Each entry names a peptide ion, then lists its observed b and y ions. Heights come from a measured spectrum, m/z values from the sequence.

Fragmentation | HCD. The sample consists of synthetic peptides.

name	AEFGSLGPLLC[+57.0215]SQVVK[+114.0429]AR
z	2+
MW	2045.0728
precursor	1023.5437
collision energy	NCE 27
mass,RelativeIntensity,Annotation
175.119,9,y1
201.087,6,b2
246.156,13,y2
348.155,3,b3
405.177,4,b4
488.294,21,y3
492.209,9,b5
587.362,15,y4
587.822,2,y9 2+
605.293,10,b6
662.314,10,b7
686.431,7,y5
692.890,24,y11 2+
721.401,30,y12 2+
759.367,2,b8
777.943,17,y13 2+
814.489,6,y6
821.459,12,y14 2+
849.970,13,y15 2+
872.451,10,b9
901.521,29,y7
923.504,30,y16 2+
985.535,10,b10
1061.552,73,y8
1145.566,4,b11
1174.636,35,y9
1287.720,5,y10
1384.773,80,y11
1441.794,100,y12
1459.725,3,b14
1554.878,11,y13
1558.793,3,b15
1641.911,3,y14
1698.932,3,y15

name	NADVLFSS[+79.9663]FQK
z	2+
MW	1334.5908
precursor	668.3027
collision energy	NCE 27
mass,RelativeIntensity,Annotation
147.113,39,y1
186.087,100,b2
275.171,6,y2
301.114,84,b3
400.183,58,b4
422.240,8,y3
513.267,23,b5
589.238,13,y4
660.335,14,b6
676.270,18,y5
823.339,76,y6
936.423,78,y7
1035.491,37,y8
1150.518,58,y9

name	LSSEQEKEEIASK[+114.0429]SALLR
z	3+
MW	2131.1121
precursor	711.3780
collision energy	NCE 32
mass,RelativeIntensity,Annotation
175.119,33,y1
201.123,30,b2
288.203,16,y2
401.287,12,y3
444.767,22,y7 2+
472.324,28,y4
480.285,10,y8 2+
530.743,10,b9 2+
559.356,100,y5
729.917,12,y12 2+
794.439,5,y13 2+
801.494,30,y6
858.468,8,y14 2+
888.526,76,y7
922.989,7,y15 2+
931.437,13,b8
959.563,77,y8
966.505,27,y16 2+
1010.021,29,y17 2+
1060.479,35,b9
1072.647,20,y9
1173.563,13,b10
1201.690,14,y10
1244.600,6,b11
1330.733,20,y11